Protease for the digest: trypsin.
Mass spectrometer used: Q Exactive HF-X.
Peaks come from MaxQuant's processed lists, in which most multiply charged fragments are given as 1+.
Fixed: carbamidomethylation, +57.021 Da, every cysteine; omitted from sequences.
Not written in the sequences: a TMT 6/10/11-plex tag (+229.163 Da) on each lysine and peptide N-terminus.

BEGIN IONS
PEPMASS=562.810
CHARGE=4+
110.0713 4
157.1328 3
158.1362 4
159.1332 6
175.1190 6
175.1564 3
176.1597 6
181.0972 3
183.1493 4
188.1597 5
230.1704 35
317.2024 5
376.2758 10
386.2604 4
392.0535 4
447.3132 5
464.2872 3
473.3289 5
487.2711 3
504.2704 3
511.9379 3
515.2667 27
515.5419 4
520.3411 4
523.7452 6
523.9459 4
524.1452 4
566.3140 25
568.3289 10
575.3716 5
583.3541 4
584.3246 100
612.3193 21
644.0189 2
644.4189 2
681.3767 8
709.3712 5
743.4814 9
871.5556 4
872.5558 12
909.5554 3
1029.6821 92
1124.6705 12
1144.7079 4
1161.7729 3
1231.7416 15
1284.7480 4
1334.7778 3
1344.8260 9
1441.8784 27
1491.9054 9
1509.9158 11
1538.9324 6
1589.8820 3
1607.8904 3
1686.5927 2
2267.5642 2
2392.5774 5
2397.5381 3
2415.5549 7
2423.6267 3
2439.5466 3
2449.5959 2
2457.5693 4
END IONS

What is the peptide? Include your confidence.
SES(ph)PPPLSDPKQAK
Conf.: high

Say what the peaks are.
376.2758 -> y(1), 447.3132 -> y(2), 575.3716 -> y(3), 1029.6821 -> y(5), 1144.7079 -> y(6), 1231.7416 -> y(7), 1344.8260 -> y(8), 1441.8784 -> y(9), 1538.9324 -> y(10), 317.2024 -> b(1), 515.2667 -> b(3)-H3PO4, 612.3193 -> b(4)-H3PO4, 709.3712 -> b(5)-H3PO4, 230.1704 -> cleaved tag

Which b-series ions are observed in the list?
b1.